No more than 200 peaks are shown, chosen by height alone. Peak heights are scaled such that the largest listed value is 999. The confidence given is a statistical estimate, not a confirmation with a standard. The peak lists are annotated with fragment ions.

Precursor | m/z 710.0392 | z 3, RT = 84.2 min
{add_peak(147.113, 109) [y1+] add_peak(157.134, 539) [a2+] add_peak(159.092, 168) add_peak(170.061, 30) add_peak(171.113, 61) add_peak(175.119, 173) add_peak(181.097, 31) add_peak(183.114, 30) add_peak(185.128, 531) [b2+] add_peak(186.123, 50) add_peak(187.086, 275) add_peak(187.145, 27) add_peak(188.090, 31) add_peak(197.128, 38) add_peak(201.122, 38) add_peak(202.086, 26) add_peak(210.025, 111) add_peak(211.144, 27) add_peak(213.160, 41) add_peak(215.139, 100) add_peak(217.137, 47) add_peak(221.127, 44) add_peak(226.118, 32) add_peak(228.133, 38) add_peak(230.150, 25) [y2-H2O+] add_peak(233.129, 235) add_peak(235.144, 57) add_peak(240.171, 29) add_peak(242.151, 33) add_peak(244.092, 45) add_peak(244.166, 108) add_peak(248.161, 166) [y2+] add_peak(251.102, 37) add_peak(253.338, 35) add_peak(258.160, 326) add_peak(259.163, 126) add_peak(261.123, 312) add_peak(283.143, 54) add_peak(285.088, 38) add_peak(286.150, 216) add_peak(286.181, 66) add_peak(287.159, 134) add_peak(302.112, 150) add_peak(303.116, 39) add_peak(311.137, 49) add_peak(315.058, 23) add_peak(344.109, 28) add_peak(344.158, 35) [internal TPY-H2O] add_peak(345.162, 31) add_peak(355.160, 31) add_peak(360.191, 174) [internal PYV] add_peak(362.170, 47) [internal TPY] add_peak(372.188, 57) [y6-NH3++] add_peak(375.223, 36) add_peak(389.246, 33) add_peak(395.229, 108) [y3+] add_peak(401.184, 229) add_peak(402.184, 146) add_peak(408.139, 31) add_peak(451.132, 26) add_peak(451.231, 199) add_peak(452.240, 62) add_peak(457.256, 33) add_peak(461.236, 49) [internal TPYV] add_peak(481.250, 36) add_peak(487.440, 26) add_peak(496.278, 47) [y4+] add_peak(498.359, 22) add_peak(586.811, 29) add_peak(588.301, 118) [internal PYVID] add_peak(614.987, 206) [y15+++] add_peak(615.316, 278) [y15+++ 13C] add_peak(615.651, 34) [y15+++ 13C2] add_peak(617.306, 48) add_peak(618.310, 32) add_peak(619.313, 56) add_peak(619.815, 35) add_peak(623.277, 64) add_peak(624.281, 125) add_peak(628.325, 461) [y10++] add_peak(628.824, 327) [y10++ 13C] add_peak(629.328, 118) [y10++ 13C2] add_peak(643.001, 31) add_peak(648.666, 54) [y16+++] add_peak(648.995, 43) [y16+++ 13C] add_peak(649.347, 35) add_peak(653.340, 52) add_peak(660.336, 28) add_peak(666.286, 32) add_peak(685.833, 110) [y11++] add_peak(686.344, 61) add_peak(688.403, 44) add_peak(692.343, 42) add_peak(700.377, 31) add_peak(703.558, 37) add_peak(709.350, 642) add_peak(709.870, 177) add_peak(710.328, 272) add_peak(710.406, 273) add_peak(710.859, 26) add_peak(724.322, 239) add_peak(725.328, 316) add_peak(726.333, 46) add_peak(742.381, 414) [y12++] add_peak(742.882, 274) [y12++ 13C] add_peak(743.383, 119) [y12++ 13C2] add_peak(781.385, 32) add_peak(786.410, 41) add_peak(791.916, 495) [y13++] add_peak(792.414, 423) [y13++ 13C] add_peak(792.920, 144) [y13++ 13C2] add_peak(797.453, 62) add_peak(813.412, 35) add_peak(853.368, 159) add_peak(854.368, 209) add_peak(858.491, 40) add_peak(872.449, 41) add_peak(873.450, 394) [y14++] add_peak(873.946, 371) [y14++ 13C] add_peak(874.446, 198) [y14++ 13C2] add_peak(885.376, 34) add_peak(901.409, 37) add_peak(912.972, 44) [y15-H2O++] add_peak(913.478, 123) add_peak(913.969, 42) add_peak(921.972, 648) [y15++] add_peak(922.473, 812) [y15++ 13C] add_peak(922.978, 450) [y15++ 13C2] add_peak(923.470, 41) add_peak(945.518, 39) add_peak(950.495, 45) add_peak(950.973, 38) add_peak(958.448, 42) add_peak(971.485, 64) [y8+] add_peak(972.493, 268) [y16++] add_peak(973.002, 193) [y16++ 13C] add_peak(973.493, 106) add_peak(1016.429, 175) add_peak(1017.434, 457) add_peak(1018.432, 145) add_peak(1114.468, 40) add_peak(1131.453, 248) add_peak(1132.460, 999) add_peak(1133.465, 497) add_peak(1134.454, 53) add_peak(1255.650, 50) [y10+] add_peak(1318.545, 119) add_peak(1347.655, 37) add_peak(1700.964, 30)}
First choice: AITPYVIDQRPNTYTFTK
P(correct): 99%
Theoretical neutral mass: 2127.1001 Da; Precursor error: -2.0 ppm; Matched intensity: 44%; Cleavages seen: 12 of 17; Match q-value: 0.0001; Source protein: Fatty acyl-CoA reductase (NEMVEDRAFT_v1g232979, A7SBJ0); Organism: Nematostella vectensis; Order not shown by the fragments: A1-I2, Q9-R10, P11-Y14
Likely co-fragmented peptide: VWDYETGDFER, charge 2, m/z 708.80; its peaks: y1+ (175.119), b3+ (401.184), y3+ (451.231), y5+ (623.277), y6+ (724.322), y7+ (853.368), y8+ (1016.429), y9+ (1131.453)

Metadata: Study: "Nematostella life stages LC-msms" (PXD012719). Species: Nematostella vectensis. Peptides were generated by digestion with trypsin. Run on Q Exactive, fragmented with HCD.